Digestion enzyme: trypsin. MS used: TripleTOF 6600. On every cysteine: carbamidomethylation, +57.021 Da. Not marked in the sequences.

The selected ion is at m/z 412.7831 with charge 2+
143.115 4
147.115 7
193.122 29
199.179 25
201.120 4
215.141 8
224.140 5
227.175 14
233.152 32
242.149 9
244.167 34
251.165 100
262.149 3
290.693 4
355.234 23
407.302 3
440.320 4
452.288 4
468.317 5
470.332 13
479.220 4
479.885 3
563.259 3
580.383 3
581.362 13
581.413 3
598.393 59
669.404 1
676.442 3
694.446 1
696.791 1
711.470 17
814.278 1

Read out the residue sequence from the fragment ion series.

Precursor: m/z 412.7831; charge: 2+; neutral mass: 823.552 Da.

y-ion ladder, read starting at the C-terminus, from H2O plus a proton (19.018):
y1 147.115: +128.097 = K
y2 244.167: +97.052 = P
y4 470.332: +226.165 = a mass that would fit L/I + L/I
y5 598.393: +128.061 = Q
y6 711.470: +113.077 = L/I
Remainder from the last y ion to MH+: 113.09 = L/I

b ions read from the N-terminal end; the starting point is a proton (1.007):
b2 227.175: +226.168 = a mass that would fit L/I + L/I
b3 355.234: +128.059 = Q
b4 468.317: +113.083 = L/I
Going from the last b ion to the whole peptide (MH+ minus water): 338.23 = residues left unassigned

Between the cleavages of b 468.317 and y 244.167, by the precursor mass: 113.08 = L/I

The sequence assigned to this spectrum is LLQLIPK, and its computed mass is 823.553 Da. Note that the steps do not separate L from I.

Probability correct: 99%
Identified fragments: y1 = 147.115 | a2 = 199.179 | b2 = 227.175 | int LQ = 242.149 | y2 = 244.167 | b3 = 355.234 | a4 = 440.320 | int QLIP = 452.288 | b4 = 468.317 | y4 = 470.332 | y5-NH3 = 581.362 | y5 = 598.393 | y6-NH3 = 694.446 | y6 = 711.470